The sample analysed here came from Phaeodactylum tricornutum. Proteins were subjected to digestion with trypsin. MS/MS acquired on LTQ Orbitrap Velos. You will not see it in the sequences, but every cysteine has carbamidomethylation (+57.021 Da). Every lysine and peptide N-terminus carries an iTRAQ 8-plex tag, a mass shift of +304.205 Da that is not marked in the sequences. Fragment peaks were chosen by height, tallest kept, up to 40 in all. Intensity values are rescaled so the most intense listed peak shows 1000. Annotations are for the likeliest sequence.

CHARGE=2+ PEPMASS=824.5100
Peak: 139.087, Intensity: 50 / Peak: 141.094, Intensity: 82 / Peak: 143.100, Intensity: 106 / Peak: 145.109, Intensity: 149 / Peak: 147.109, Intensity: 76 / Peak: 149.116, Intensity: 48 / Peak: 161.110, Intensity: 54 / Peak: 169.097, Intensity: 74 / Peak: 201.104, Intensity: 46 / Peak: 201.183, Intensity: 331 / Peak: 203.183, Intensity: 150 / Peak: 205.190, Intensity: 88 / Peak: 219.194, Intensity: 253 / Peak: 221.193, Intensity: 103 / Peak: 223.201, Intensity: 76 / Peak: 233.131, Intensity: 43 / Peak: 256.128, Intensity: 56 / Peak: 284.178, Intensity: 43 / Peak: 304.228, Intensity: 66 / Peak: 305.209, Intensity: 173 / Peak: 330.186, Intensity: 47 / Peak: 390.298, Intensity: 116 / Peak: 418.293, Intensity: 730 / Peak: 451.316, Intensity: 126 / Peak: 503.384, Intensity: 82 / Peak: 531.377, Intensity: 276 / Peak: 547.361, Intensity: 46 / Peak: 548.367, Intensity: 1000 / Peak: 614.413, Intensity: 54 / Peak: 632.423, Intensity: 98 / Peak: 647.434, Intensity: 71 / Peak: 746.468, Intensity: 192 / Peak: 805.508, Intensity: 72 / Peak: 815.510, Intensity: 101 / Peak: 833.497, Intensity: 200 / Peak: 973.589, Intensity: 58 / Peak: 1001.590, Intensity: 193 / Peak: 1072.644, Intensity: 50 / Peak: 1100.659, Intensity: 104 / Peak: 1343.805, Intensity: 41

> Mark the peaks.
y(1) +K = 451.32, y(2) +P = 548.37, y(3) +V = 647.43, b(1) +L = 418.29, b(2) +L = 531.38, b(3) +T = 632.42, b(4) +N = 746.47, b(5) +S = 833.50, b(7) +PA = 1001.59, b(8) +V = 1100.66, b(3)-H2O = 614.41, a(1) = 390.30, a(2) = 503.38, a(5) = 805.51, a(7) = 973.59, prec-H2O(2+) = 815.51, int PA = 169.10, int SPA = 256.13, tag ion = 305.21

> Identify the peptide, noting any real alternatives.
LLTNSPAVPK
Confidence in the match: almost certain, 99%

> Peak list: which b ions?
b1, b2, b3, b4, b5, b7 and b8.

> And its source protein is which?
Uncharacterized protein (PTTT1_LOCUS12891, A0A8J9S1Z5), residues 190 to 199.

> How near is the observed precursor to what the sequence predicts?
Since the calculated m/z is 824.5163, the error works out to -7.7 ppm.